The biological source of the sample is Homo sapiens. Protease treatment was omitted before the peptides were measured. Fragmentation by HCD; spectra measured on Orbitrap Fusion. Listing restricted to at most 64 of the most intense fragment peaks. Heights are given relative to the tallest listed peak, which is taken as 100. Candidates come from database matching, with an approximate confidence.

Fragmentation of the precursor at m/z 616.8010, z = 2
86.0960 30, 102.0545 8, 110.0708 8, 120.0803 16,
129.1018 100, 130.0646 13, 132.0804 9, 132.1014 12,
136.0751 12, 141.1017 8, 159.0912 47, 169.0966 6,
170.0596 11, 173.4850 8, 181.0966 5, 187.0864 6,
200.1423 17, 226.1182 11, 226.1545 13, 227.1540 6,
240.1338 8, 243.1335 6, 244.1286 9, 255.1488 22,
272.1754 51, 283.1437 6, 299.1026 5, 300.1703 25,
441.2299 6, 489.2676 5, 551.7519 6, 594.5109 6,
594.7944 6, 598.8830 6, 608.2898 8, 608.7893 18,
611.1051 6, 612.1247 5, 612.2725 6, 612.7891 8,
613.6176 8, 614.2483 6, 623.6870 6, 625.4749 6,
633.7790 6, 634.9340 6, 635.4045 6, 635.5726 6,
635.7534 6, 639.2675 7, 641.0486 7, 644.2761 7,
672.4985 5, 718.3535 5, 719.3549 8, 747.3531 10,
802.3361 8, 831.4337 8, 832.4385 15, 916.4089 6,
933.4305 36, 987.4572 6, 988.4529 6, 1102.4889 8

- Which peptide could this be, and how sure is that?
  WLWEEDKNL (confidence 0.99)

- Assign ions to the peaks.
  - y1+, 132.1014
- y4+, 489.2676
- y6+, 747.3531
- y7+, 933.4305
- b2+, 300.1703
- b7+, 987.4572
- y7-NH3+, 916.4089
- a2+, 272.1754
- parent-NH3++, 608.2898
- imm(L/I), 86.0960
- imm(E), 102.0545
- imm(W), 159.0912
- b7+ isotope, 988.4529

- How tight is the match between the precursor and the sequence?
  Expected m/z 616.8009; deviation +0.1 ppm.

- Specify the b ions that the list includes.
  b2 and b7.

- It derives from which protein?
  Telomeric repeat-binding factor 1 (TERF1, P54274), residues 383 to 391.

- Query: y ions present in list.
  y1, y4, y6 and y7.